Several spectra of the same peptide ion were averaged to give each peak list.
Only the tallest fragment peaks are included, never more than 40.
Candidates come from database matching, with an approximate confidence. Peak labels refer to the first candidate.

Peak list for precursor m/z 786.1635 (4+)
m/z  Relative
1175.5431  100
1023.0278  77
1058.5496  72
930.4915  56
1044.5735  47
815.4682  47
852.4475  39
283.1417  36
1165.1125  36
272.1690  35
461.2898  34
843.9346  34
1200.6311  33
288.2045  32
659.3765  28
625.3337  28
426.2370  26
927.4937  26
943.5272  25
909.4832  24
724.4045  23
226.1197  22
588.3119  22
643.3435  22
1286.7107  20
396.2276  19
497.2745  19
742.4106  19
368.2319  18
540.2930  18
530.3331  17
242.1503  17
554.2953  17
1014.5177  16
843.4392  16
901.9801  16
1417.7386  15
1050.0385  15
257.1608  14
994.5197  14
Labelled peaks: y2 = 288.2045; y4 = 530.3331; y5 = 659.3765; y7 = 815.4682; y8 = 943.5272; y9 = 1044.5735; y11 = 1286.7107; y15^2 = 852.4475; y16^2 = 901.9801; y17^2 = 930.4915; y18^2 = 994.5197; y19^2 = 1023.0278; y20^2 = 1058.5496; y23^2 = 1165.1125; y24^2 = 1200.6311; b8 = 643.3435; b9 = 742.4106; b12 = 927.4937; y15-H2O^2 = 843.4392; y15-NH3^2 = 843.9346; y19-NH3^2 = 1014.5177; y20-NH3^2 = 1050.0385; b5-H2O = 426.2370; b6-H2O = 497.2745; b7-H2O = 554.2953; b8-H2O = 625.3337; b9-H2O = 724.4045; b12-H2O = 909.4832; AVA internal = 242.1503
Candidates, best first: {"SLATAAGAVAGGVAGQGVQSAMNKTQGVELEIR": "99%"}
Modifications: none
Theoretical neutral mass: 3140.6248 Da
Matched intensity: 72%
Species: Escherichia coli
Order not shown by the fragments: S1-A8, Q19-M22, N23-K24, G27-V28, L30-E31, I32-R33

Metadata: The sample was sourced from Escherichia coli. Note that fragmentation was by HCD.